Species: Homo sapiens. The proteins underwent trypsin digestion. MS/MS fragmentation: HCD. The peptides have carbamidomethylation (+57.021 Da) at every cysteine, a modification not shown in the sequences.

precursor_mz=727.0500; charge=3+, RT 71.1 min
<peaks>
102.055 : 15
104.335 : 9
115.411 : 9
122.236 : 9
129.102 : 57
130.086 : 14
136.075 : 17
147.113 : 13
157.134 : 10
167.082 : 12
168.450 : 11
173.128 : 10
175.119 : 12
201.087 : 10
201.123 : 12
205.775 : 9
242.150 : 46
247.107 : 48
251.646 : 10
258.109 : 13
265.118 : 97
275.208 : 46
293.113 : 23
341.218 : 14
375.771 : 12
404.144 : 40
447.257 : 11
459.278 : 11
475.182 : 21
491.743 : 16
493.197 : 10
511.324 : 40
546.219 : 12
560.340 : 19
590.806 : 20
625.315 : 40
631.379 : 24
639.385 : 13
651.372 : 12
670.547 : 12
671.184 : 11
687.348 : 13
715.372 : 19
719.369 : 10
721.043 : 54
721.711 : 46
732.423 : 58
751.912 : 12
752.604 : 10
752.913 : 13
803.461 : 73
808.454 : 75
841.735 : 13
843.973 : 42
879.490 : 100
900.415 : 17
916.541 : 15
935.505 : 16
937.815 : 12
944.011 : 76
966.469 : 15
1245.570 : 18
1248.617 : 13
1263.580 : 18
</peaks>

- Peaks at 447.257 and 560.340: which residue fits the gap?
  Peak-to-peak difference 113.083; matches leucine or isoleucine (L/I), residue mass 113.084.

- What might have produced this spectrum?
  EYEAALNSKDAALATALGDKK - very high, 99%

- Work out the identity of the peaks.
  a(1) at 102.055, y(1)-H2O at 129.102, y(1)-NH3 at 130.086, immonium Y at 136.075, y(1) at 147.113, int(EA) at 201.087, int(ALG) at 242.150, int(DAA) at 258.109, a(2) at 265.118, y(2) at 275.208, b(2) at 293.113, b(3)-H2O at 404.144, y(4) at 447.257, b(4)-H2O at 475.182, b(4) at 493.197, b(5)-H2O at 546.219, y(5) at 560.340, y(6) at 631.379, y(13)(2+) at 651.372, p-H2O(3+) at 721.043, y(7) at 732.423, y(15)(2+) at 751.912, y(8) at 803.461, y(16)(2+) at 808.454, y(17)(2+) at 843.973, y(18)(2+) at 879.490, y(9) at 916.541, y(19)-NH3(2+) at 935.505, y(19)(2+) at 944.011, b(12)-H2O at 1245.570, b(12) at 1263.580

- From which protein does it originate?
  Lamin-B1 (LMNB1, P20700), residues 137 to 157.

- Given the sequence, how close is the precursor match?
  The calculated m/z equals 727.0462; accordingly, the error equals +5.2 ppm.